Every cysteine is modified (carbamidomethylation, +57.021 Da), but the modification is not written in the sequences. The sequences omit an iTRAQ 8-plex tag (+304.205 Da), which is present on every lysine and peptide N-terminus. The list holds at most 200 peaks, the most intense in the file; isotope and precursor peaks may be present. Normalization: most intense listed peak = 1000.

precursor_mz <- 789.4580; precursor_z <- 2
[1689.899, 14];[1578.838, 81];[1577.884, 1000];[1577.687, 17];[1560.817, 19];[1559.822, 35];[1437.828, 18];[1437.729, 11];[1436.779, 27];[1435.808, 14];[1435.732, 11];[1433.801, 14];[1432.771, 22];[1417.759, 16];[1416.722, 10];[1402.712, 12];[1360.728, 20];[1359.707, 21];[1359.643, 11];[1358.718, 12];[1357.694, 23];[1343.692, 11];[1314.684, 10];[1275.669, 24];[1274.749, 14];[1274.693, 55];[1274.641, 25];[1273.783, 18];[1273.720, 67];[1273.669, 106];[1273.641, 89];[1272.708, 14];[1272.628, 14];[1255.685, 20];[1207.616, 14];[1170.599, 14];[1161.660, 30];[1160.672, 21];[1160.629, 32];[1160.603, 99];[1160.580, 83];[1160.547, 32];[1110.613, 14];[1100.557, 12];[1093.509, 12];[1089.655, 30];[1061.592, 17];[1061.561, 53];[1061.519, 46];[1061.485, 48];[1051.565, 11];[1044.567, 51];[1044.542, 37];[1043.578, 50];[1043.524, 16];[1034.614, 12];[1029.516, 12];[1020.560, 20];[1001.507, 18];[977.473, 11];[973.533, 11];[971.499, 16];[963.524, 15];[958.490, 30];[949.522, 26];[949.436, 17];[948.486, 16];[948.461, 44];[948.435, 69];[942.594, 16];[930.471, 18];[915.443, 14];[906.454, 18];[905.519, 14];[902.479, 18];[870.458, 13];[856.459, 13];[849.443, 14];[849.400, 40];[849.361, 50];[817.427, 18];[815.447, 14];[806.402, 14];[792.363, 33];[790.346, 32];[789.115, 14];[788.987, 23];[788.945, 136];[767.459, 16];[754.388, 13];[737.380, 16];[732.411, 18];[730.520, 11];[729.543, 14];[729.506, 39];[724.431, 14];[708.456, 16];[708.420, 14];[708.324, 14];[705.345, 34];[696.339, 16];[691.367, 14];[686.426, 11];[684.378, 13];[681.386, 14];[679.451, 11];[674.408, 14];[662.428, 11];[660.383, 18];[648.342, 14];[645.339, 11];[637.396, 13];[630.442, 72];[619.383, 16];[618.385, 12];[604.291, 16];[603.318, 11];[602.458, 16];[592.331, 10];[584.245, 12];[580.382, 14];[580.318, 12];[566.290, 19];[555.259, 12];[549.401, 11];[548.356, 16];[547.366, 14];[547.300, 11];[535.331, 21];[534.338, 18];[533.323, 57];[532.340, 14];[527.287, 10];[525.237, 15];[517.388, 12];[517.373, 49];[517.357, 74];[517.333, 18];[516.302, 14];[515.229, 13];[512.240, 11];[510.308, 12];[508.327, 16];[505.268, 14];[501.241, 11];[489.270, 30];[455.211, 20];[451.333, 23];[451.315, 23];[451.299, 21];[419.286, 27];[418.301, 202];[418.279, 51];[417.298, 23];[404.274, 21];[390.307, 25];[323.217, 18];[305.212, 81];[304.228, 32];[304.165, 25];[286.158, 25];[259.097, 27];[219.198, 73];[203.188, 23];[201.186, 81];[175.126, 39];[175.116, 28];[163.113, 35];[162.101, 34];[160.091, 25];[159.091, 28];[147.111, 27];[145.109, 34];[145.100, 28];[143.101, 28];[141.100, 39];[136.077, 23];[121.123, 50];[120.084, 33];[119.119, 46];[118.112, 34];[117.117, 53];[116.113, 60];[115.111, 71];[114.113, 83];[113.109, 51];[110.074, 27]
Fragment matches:
* 175.12 = y1
* 705.35 = y5
* 792.36 = y6
* 849.40 = y7
* 948.46 = y8
* 1061.52 = y9
* 1160.60 = y10
* 418.30 = b1
* 517.37 = b2
* 630.44 = b3
* 729.51 = b4
* 1089.66 = b8
* 286.16 = y2-NH3
* 1043.52 = y9-H2O
* 942.59 = b7-H2O
* 390.31 = a1
* 602.46 = a3
* 159.09 = imm(W)
* 305.21 = tag ion
* 113.11 = reporter ion
* 114.11 = reporter ion
* 115.11 = reporter ion
* 116.11 = reporter ion
* 117.12 = reporter ion
* 118.11 = reporter ion
* 119.12 = reporter ion
* 121.12 = reporter ion
Candidate: LVLVGSSEWQR
Confidence in the match: 99%
Modifications: only the fixed ones
Matched intensity: 22%
Bond coverage: 8 of 10
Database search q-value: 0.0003
Observed mass: 1576.901 Da

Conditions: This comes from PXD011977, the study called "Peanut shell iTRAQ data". The sample was obtained from Arachis hypogaea. Recorded for this sample: run type: fraction series; material: shell; extract: high-pH reversed-phase peptide fraction; itraq channels: mixed treatment conditions. Enzyme used for proteolysis: trypsin. The data come from TripleTOF 5600.